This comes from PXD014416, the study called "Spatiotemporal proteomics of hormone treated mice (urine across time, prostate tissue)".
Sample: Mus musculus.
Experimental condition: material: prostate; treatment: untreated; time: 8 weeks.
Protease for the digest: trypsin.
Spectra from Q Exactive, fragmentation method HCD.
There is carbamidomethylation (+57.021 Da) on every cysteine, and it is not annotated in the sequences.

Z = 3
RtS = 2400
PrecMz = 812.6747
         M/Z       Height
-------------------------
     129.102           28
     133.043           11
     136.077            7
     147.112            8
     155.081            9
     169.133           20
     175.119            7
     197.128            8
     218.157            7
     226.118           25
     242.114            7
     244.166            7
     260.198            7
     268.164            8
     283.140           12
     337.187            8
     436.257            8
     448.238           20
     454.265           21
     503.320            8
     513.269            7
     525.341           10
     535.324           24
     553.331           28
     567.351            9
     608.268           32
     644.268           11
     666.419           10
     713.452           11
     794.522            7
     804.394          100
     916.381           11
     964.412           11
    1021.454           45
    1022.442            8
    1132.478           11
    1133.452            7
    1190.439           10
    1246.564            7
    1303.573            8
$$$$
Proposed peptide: APGSSLGCGEGCGPQGCPVCSAE[Methyl]K
Assignment confidence: low, 40%
Alternatives: something else (low, 60%)
Neutral mass: 2435.002 Da
Fragment ions:
147.112,y1
448.238,y4
608.268,y5
804.394,y7
964.412,y8
1021.454,y9
1246.564,y11
1303.573,y12
226.118,b3
513.269,b6
916.381,b10
1133.452,b12
1190.439,b13
129.102,y1-H2O
1132.478,y10-NH3
155.081,int. PG
169.133,int. PV-CO
197.128,int. PV
242.114,int. PGS
283.140,int. GPQ
133.043,imm(C(cam))